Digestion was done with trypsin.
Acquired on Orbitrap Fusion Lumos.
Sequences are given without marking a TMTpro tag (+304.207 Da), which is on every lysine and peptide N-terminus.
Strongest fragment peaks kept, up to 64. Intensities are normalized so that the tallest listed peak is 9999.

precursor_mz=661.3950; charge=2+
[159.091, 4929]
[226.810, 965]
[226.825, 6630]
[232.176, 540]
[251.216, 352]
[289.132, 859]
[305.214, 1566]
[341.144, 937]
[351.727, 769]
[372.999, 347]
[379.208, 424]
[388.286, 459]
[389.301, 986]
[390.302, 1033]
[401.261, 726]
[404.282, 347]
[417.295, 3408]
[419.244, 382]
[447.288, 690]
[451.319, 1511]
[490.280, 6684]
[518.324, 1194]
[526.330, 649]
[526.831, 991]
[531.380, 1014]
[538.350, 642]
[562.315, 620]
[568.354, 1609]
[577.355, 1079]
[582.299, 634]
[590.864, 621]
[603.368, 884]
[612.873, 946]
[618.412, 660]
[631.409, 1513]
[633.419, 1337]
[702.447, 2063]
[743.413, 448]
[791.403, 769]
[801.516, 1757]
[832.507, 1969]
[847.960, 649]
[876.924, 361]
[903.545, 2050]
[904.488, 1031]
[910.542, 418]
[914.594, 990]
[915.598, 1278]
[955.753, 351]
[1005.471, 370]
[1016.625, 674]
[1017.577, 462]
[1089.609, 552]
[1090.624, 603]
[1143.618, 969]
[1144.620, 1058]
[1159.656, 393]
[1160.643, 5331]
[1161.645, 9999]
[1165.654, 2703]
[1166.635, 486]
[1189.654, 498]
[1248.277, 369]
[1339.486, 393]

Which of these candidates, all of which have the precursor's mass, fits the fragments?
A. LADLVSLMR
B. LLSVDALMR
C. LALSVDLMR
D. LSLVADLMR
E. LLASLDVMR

Option B.

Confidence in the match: almost certain, 99%
Fragment matches:
- y4, 490.280
- b6, 903.545
- b5, 832.507
- tag ion, 305.214
- a1, 390.302
- y8, 904.488
- b2, 531.380
- y2-NH3, 289.132
- y7, 791.403
- b7, 1016.625
- b3, 618.412
- y3, 419.244